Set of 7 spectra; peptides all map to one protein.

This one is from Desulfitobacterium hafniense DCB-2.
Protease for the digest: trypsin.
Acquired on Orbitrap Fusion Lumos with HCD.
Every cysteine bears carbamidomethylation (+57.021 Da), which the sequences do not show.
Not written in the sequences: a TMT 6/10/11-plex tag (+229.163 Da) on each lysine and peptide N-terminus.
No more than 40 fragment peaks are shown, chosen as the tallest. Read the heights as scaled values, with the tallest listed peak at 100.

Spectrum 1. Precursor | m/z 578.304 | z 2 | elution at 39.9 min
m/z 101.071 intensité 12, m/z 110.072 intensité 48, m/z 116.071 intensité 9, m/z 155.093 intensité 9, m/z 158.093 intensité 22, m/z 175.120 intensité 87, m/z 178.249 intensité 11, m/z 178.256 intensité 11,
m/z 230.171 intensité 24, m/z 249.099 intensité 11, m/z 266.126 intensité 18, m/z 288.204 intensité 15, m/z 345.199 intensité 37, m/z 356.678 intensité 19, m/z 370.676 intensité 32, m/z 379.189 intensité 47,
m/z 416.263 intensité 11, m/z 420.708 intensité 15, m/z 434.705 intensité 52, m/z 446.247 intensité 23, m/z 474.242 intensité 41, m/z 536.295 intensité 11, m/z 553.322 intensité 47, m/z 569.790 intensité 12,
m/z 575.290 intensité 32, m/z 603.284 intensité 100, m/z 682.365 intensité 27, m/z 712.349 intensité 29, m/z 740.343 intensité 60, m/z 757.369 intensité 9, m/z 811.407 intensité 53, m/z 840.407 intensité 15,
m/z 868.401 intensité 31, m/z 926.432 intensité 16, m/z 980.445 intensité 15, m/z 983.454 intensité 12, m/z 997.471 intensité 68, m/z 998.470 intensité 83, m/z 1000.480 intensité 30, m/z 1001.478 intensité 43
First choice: DEEHQLR - 0.99
Ions assigned: 101.071 is imm Q | 110.072 is imm H | 158.093 is y_1-NH3 | 175.120 is y_1 | 230.171 is tag ion | 266.126 is internal-HQ | 288.204 is y_2 | 345.199 is b_1 | 370.676 is b_4²⁺ | 416.263 is y_3 | 434.705 is b_5²⁺ | 446.247 is a_2 | 474.242 is b_2 | 536.295 is y_4-NH3 | 553.322 is y_4 | 569.790 is prec-NH3²⁺ | 575.290 is a_3 | 603.284 is b_3 | 682.365 is y_5 | 712.349 is a_4 | 740.343 is b_4 | 811.407 is y_6 | 840.407 is a_5 | 868.401 is b_5

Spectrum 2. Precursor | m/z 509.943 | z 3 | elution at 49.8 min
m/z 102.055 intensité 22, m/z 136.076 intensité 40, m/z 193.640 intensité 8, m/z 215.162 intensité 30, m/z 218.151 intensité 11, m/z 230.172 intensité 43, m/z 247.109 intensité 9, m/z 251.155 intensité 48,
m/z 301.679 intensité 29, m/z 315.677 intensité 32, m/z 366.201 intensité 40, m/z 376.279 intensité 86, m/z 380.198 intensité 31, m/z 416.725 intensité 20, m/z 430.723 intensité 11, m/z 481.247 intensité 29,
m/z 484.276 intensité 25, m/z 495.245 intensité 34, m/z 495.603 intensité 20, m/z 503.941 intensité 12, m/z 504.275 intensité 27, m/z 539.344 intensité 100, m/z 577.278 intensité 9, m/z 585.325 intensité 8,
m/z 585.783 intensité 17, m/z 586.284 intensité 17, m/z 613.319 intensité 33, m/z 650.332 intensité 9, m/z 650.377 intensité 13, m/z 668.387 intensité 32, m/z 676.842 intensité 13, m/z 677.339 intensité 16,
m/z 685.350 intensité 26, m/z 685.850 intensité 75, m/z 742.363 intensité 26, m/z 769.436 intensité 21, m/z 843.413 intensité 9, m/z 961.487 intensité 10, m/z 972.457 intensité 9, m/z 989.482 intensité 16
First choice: RDEETEYK - 0.99
Ions assigned: 102.055 is imm E | 136.076 is imm Y | 193.640 is b_1²⁺ | 230.172 is tag ion | 251.155 is b_2²⁺ | 315.677 is b_3²⁺ | 376.279 is y_1 | 380.198 is b_4²⁺ | 430.723 is b_5²⁺ | 484.276 is b_2-NH3 | 495.245 is b_6²⁺ | 503.941 is prec-H2O³⁺ | 539.344 is y_2 | 613.319 is b_3-NH3 | 650.377 is y_3-H2O | 668.387 is y_3 | 742.363 is b_4-NH3 | 769.436 is y_4 | 843.413 is b_5-NH3 | 961.487 is a_6 | 972.457 is b_6-NH3 | 989.482 is b_6

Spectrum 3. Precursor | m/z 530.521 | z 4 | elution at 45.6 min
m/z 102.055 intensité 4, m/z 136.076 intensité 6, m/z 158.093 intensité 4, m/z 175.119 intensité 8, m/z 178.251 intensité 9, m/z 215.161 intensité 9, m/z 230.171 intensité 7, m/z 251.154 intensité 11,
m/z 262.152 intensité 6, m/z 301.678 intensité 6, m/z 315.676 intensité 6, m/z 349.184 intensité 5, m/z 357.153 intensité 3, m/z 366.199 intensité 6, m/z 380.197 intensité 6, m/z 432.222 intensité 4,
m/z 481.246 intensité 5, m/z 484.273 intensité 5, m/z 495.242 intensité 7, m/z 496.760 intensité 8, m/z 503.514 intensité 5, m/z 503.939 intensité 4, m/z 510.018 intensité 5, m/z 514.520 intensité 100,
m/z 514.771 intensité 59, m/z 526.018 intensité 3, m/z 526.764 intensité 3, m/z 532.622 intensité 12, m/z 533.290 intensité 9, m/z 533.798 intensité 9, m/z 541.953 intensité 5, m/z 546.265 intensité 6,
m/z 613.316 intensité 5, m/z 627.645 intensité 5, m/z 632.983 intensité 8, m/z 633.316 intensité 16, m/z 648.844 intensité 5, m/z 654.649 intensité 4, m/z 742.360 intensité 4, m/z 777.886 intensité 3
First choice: RDEETEYKNM(ox)SSR - 0.99
Ions assigned: 102.055 is imm E | 136.076 is imm Y | 158.093 is y_1-NH3 | 175.119 is y_1 | 230.171 is tag ion | 251.154 is b_2²⁺ | 262.152 is y_2 | 315.676 is b_3²⁺ | 349.184 is y_3 | 380.197 is b_4²⁺ | 432.222 is y_4-CH4SO | 495.242 is b_6²⁺ | 503.939 is b_8³⁺ | 514.520 is prec-CH4SO⁴⁺ | 514.771 is prec-CH4SO⁴⁺ iso1 | 526.018 is prec-H2O⁴⁺ | 541.953 is b_9³⁺ | 546.265 is y_5-CH4SO | 613.316 is b_3-NH3 | 742.360 is b_4-NH3

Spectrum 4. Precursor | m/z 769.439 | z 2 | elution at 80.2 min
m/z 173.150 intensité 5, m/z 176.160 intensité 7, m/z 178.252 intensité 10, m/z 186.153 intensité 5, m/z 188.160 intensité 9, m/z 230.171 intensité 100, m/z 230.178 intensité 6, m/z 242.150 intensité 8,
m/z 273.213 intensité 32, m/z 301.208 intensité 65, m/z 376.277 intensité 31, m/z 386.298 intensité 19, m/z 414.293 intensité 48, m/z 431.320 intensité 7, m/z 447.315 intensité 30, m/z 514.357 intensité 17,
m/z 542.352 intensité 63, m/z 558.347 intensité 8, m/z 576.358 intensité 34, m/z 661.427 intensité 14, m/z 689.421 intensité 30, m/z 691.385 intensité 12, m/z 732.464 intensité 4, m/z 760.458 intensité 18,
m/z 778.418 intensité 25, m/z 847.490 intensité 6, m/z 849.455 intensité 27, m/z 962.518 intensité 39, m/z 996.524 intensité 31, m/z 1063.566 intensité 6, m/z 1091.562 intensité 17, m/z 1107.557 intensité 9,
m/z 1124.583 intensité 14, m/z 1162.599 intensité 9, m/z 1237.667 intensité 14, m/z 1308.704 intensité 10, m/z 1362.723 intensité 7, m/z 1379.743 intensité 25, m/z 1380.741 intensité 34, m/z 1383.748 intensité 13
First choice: ALQFASDEAK - 0.99
Ions assigned: 230.171 is tag ion | 242.150 is internal-LQ | 273.213 is a_1 | 301.208 is b_1 | 376.277 is y_1 | 386.298 is a_2 | 414.293 is b_2 | 447.315 is y_2 | 514.357 is a_3 | 542.352 is b_3 | 558.347 is y_3-H2O | 576.358 is y_3 | 661.427 is a_4 | 689.421 is b_4 | 691.385 is y_4 | 732.464 is a_5 | 760.458 is b_5 | 778.418 is y_5 | 847.490 is b_6 | 849.455 is y_6 | 962.518 is b_7 | 996.524 is y_7 | 1063.566 is a_8 | 1091.562 is b_8 | 1107.557 is y_8-NH3 | 1124.583 is y_8 | 1162.599 is b_9 | 1237.667 is y_9

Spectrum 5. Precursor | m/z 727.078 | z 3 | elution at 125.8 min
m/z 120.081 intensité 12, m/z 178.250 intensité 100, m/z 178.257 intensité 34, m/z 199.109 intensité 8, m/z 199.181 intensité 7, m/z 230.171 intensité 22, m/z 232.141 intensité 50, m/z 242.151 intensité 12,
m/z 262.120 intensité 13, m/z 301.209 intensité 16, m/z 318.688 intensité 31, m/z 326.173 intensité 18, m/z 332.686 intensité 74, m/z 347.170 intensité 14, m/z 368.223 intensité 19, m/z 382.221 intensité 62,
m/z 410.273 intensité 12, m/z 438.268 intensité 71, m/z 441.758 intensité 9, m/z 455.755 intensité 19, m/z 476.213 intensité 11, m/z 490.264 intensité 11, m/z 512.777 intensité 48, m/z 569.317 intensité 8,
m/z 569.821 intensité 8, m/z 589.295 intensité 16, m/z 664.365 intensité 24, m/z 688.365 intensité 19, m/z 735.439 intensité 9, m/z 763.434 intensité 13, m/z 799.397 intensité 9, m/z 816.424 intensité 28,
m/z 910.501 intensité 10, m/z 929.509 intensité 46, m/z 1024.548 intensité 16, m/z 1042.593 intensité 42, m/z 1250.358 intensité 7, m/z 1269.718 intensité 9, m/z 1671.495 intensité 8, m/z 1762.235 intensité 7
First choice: AHPEVFNILLQVLEDGR - 0.99
Ions assigned: 120.081 is imm F | 230.171 is tag ion | 232.141 is y_2 | 242.151 is internal-LQ | 262.120 is internal-FN | 301.209 is b_1 | 326.173 is internal-PEV | 332.686 is b_4²⁺ | 347.170 is y_3 | 382.221 is b_5²⁺ | 410.273 is a_2 | 438.268 is b_2 | 455.755 is b_6²⁺ | 476.213 is y_4 | 512.777 is b_7²⁺ | 569.317 is b_8²⁺ | 569.821 is b_8²⁺ iso1 | 589.295 is y_5 | 664.365 is b_4 | 688.365 is y_6 | 735.439 is a_5 | 763.434 is b_5 | 799.397 is y_7-NH3 | 816.424 is y_7 | 910.501 is b_6 | 929.509 is y_8 | 1024.548 is b_7 | 1042.593 is y_9 | 1269.718 is y_11

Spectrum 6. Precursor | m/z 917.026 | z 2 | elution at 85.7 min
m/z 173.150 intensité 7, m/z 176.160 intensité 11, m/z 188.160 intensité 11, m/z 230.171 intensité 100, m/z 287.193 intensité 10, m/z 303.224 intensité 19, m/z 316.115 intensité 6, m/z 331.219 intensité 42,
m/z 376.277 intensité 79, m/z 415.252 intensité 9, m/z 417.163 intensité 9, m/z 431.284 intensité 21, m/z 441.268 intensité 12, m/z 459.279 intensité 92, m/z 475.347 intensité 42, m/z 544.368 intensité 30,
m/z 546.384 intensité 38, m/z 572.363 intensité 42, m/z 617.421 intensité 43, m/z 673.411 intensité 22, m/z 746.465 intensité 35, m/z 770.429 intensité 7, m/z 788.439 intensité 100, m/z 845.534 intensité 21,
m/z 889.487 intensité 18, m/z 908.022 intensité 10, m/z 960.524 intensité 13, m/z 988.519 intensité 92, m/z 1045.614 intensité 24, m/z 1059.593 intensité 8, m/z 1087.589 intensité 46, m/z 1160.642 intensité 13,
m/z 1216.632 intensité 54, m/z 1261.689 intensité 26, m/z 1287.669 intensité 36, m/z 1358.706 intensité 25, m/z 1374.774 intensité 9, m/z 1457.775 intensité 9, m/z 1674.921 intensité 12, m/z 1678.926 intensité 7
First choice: TQITDEAVEAAVK - 0.99
Ions assigned: 230.171 is tag ion | 303.224 is a_1 | 316.115 is internal-DEA | 331.219 is b_1 | 376.277 is y_1 | 417.163 is internal-TDEA | 431.284 is a_2 | 441.268 is b_2-H2O | 459.279 is b_2 | 475.347 is y_2 | 544.368 is a_3 | 546.384 is y_3 | 572.363 is b_3 | 617.421 is y_4 | 673.411 is b_4 | 746.465 is y_5 | 770.429 is b_5-H2O | 788.439 is b_5 | 845.534 is y_6 | 908.022 is prec-H2O²⁺ | 960.524 is a_7 | 988.519 is b_7 | 1045.614 is y_8 | 1059.593 is a_8 | 1087.589 is b_8 | 1160.642 is y_9 | 1216.632 is b_9 | 1261.689 is y_10 | 1287.669 is b_10 | 1358.706 is b_11 | 1374.774 is y_11 | 1457.775 is b_12

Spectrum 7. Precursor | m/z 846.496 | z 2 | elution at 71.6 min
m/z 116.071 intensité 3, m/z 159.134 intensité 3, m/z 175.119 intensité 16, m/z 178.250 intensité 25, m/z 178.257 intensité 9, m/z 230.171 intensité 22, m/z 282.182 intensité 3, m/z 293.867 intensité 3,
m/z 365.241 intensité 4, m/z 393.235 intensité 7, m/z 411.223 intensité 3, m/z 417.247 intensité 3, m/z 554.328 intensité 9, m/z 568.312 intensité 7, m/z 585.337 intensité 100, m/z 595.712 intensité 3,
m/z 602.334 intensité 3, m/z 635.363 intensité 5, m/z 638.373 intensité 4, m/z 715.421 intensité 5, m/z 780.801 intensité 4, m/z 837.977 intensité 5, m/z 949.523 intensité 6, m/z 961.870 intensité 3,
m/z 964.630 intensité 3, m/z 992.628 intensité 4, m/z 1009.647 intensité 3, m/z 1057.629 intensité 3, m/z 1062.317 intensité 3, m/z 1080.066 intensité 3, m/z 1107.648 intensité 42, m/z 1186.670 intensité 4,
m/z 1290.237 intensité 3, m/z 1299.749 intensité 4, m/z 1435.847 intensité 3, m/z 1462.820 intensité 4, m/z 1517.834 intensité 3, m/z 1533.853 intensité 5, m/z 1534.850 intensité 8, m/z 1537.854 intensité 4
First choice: YIEKDPALER - 0.99
Ions assigned: 175.119 is y_1 | 230.171 is tag ion | 282.182 is internal-PAL | 365.241 is a_1 | 393.235 is b_1 | 411.223 is internal-PALE | 417.247 is y_3 | 554.328 is b_5²⁺ | 568.312 is y_5-NH3 | 585.337 is y_5 | 602.334 is internal-EKD | 635.363 is b_3 | 638.373 is b_7²⁺ | 715.421 is internal-IEKD | 837.977 is prec-NH3²⁺ | 964.630 is a_4 | 992.628 is b_4 | 1057.629 is y_7 | 1107.648 is b_5 | 1186.670 is y_8 | 1299.749 is y_9

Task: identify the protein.
ATPase AAA-2 domain protein (Dhaf_0389, B8G1T3).

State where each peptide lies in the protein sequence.
ALQFASDEAK (12-21), YIEKDPALER (331-340), TQITDEAVEAAVK (372-384), DEEHQLR (452-458), AHPEVFNILLQVLEDGR (630-646), RDEETEYK (684-691), RDEETEYKNMSSR (684-696).

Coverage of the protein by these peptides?
Coverage by residue: 70 of 826 (8%).